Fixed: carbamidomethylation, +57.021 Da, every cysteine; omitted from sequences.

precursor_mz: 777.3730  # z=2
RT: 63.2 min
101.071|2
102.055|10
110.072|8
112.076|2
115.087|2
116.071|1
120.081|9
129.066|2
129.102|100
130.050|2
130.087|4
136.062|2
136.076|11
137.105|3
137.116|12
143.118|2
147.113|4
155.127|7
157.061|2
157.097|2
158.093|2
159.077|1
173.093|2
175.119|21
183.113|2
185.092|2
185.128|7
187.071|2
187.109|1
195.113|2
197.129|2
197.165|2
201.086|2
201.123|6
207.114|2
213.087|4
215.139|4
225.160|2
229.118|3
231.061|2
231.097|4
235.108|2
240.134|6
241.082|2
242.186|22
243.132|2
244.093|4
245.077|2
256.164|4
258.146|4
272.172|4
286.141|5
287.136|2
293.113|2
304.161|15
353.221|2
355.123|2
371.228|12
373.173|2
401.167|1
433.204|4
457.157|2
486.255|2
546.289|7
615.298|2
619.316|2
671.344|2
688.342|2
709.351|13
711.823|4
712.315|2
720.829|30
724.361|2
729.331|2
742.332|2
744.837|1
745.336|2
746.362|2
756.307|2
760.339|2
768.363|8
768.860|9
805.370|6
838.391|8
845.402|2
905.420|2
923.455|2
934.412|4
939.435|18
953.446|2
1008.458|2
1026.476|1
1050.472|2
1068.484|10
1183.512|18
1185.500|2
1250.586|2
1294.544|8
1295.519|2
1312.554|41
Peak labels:
m/z 175.119: y1 +R
m/z 304.161: y2 +E
m/z 433.204: y3 +E
m/z 546.289: y4 +L
m/z 709.351: y5 +Y
m/z 838.391: y6 +E
m/z 939.435: y7 +T
m/z 1068.484: y8 +Q[Deamidated]
m/z 1183.512: y9 +D
m/z 1312.554: y10 +E
m/z 720.829: y11^2 +K
m/z 242.186: b2 +LK
m/z 371.228: b3 +E
m/z 486.255: b4 +D
m/z 615.298: b5 +Q[Deamidated]
m/z 1008.458: b8 +TEY
m/z 1250.586: b10 +LE
m/z 158.093: y1-NH3
m/z 287.136: y2-NH3
m/z 1050.472: y8-H2O
m/z 1294.544: y10-H2O
m/z 1295.519: y10-NH3
m/z 711.823: y11-H2O^2
m/z 712.315: y11-NH3^2
m/z 225.160: b2-NH3
m/z 353.221: b3-H2O
m/z 768.363: parent-H2O^2
m/z 768.860: parent-NH3^2
m/z 213.087: internal Q[Deamidated]T-H2O
m/z 215.139: internal LE-CO
m/z 231.097: internal Q[Deamidated]T
m/z 240.134: internal KE-H2O
m/z 243.132: internal LE
m/z 245.077: internal ED
m/z 258.146: internal KE
m/z 293.113: internal EY
m/z 373.173: internal KED
m/z 102.055: immonium E
m/z 136.076: immonium Y
Possible sequences:
* LKEDQ[Deamidated]TEYLEER [0.99]
Elemental formula: C66H104N16O27
Calculated mass: 1552.7257 Da
Share of listed intensity explained: 54%
Backbone bonds with an ion: 11 of 11
Measured neutral mass: 1552.731 Da
Order not shown by the fragments: none

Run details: Sample source (organism): Homo sapiens. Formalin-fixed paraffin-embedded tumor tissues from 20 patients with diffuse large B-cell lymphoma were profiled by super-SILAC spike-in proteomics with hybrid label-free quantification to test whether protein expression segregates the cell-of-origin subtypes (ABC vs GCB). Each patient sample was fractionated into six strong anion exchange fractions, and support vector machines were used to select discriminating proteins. Sample conditions: material: formalin-fixed paraffin-embedded tumor tissue; clinical group: diffuse large B-cell lymphoma; mixed: patient tumor and super-SILAC cell line standard; extract: tryptic peptides, strong anion exchange fractionation. The fragmentation method was HCD.